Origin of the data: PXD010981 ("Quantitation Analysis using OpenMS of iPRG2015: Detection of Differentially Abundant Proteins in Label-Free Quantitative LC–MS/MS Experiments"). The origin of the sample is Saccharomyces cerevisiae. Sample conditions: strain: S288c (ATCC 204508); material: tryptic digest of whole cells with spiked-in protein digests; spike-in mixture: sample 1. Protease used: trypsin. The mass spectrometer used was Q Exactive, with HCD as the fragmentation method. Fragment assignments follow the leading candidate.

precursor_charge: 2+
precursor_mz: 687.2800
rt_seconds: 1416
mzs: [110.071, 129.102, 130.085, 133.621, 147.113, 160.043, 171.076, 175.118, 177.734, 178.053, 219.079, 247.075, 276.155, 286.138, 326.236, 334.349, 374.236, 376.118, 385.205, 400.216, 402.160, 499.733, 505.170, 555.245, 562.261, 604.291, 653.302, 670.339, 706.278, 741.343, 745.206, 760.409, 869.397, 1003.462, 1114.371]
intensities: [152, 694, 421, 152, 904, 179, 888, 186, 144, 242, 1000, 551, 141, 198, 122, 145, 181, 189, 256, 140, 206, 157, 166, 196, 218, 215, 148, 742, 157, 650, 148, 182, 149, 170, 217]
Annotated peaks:
147.113,y1
374.236,y3
604.291,y5
741.343,y6
869.397,y7
499.733,y8^2
247.075,b2
376.118,b3
1114.371,b9
129.102,y1-H2O
130.085,y1-NH3
555.245,y9-H2O^2
219.079,a2
110.071,Imm-H
Peptide: DMEEQHDDNIK (confidence 90%)
Calculated mass: 1372.5565 Da; Bonds covered: 8 of 10; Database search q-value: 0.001; Source protein: DNA topoisomerase 2 (TOP2, P06786)